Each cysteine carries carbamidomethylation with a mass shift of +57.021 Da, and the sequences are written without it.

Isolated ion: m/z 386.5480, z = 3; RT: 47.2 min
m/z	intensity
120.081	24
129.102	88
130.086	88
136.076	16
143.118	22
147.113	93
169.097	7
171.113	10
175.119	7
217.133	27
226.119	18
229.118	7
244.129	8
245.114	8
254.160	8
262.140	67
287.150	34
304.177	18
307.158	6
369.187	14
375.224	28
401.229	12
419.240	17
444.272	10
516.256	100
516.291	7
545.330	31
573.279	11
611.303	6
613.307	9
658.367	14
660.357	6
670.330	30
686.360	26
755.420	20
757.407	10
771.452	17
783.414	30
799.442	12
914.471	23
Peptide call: PFRPN(+0.98)GLLDK
Chance of being right: 99%
Alternative assignments: none close
Monoisotopic mass: 1156.6241 Da | Error: -1.6 ppm | Share of listed intensity explained: 78%
Ions assigned: 120.08 immonium F, 129.10 y1-H2O+, 130.09 y1-NH3+, 143.12 internal GL-CO, 147.11 y1+, 171.11 internal GL, 217.13 a2+, 229.12 internal LD, 244.13 y2-H2O+, 245.11 y2-NH3+, 254.16 internal RP, 262.14 y2+, 304.18 internal FR, 307.16 b5++, 369.19 internal RPN(+0.98), 375.22 y3+, 401.23 b3+, 516.26 internal FRPN(+0.98), 545.33 y5+, 611.30 internal PN(+0.98)GLLD, 613.31 b5+, 660.36 y6+, 670.33 b6+, 755.42 a7+, 757.41 y7+, 783.41 b7+

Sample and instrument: Species sampled: Homo sapiens. Digest: trypsin. Fragment ions were generated by HCD.